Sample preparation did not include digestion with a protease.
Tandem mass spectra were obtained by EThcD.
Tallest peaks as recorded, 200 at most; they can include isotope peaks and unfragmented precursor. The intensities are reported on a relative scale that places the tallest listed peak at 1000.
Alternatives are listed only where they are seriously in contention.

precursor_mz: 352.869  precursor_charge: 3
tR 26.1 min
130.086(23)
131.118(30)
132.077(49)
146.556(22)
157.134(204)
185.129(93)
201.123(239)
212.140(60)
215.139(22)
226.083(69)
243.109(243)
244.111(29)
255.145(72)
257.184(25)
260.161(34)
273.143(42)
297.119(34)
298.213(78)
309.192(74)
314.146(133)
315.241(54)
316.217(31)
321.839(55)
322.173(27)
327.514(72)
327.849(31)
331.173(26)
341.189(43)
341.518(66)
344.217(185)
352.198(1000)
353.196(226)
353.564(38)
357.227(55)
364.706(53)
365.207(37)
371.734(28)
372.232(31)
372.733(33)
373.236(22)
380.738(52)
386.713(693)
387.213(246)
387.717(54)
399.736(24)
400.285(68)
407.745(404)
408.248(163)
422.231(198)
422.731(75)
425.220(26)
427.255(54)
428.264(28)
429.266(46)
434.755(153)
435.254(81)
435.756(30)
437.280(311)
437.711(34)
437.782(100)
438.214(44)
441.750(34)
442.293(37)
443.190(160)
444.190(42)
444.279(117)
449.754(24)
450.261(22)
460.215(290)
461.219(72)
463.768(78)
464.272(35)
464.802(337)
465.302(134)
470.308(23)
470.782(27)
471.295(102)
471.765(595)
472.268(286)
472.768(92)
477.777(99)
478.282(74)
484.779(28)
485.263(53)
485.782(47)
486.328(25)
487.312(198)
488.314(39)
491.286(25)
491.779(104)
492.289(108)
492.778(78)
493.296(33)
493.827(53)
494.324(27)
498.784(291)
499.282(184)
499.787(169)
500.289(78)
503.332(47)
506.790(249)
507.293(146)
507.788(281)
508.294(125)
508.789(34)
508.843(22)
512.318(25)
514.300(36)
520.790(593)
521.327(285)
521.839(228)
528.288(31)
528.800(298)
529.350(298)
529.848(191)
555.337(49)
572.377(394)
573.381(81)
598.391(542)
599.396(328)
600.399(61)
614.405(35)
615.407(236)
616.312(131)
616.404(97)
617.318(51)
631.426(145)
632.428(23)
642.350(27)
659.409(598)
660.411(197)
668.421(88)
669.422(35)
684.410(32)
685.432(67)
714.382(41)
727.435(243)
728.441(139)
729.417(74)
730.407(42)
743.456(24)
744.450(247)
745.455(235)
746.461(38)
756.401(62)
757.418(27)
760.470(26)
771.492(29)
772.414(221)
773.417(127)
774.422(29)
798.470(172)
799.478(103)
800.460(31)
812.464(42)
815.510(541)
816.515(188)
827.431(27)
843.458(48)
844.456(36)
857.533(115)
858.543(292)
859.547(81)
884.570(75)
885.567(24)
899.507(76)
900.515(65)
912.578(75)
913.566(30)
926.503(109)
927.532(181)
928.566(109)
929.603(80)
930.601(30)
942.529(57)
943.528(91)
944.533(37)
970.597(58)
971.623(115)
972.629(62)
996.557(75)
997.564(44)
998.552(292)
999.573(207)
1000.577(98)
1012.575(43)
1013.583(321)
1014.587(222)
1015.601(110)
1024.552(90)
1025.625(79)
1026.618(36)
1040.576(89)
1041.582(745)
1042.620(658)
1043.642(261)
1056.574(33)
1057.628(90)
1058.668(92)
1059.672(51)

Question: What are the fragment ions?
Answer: 614.405 y5 | 743.456 y6 +E | 372.232 y6^2 | 407.745 y7^2 +A | 442.293 z4 | 598.391 z5 +R | 727.435 z6 +E | 798.470 z7 +A | 399.736 z7^2 | 463.768 z8^2 +Q | 243.109 b2 +NQ | 314.146 b3 +A | 443.190 b4 +E | 132.077 c1 +N | 331.173 c3 +QA | 460.215 c4 +E | 616.312 c5 +R | 772.414 c6 +R | 386.713 c6^2 | 843.458 c7 +A | 422.231 c7^2 | 942.529 c8 +V | 471.765 c8^2 | 599.396 z5+H | 728.441 z6+H | 799.478 z7+H | 927.532 z8+H | 226.083 b2-NH3 | 297.119 b3-NH3 | 528.800 p^2 | 244.111 b2 M+1 | 387.213 c6^2 M+1 | 387.717 c6^2 M+2 | 408.248 y7^2 M+1 | 422.731 c7^2 M+1 | 444.190 b4 M+1 | 461.219 c4 M+1 | 464.272 z8^2 M+1 | 472.268 c8^2 M+1 | 472.768 c8^2 M+2 | 600.399 z5+H M+1 | 617.318 c5 M+1 | 773.417 c6 M+1 | 774.422 c6 M+2 | 844.456 c7 M+1

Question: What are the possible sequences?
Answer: NQAERRAVL
Est. probability: 99%
Other contenders: -

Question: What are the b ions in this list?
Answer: b2, b3 and b4.

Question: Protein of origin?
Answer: Hypoxia up-regulated protein 1 (HYOU1, Q9Y4L1), residues 181 to 189.